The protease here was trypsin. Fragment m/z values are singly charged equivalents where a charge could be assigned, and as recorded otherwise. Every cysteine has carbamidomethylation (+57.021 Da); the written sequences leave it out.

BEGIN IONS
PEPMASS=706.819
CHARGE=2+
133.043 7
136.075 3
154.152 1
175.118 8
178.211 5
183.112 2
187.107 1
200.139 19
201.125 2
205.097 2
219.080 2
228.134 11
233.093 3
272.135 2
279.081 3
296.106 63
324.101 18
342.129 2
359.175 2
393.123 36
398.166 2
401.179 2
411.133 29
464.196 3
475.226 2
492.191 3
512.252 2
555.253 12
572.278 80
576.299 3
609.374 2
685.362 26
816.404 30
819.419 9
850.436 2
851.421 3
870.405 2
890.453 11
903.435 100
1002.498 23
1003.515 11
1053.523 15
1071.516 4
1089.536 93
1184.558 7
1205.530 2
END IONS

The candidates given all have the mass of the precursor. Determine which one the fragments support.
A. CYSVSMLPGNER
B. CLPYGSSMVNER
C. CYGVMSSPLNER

A, which is CYSVSMLPGNER. b and y ions matched in the spectrum: 10 for A, 1 for B and 3 for C.

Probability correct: 0.99
Peak identities:
- y8, 903.435
- y10, 1089.536
- y5, 572.278
- a2, 296.106
- b3-H2O, 393.123
- y7, 816.404
- b3, 411.133
- y6, 685.362
- y9, 1002.498
- b2, 324.101
- y5-NH3, 555.253
- y1, 175.118
- a1, 133.043
- y10-H2O, 1071.516
- b4-H2O, 492.191
- imm. Y, 136.075
- y4, 475.226
- y3-NH3, 401.179
- internal-SM, 219.080
- internal-PGNE, 398.166
- internal-SV, 187.107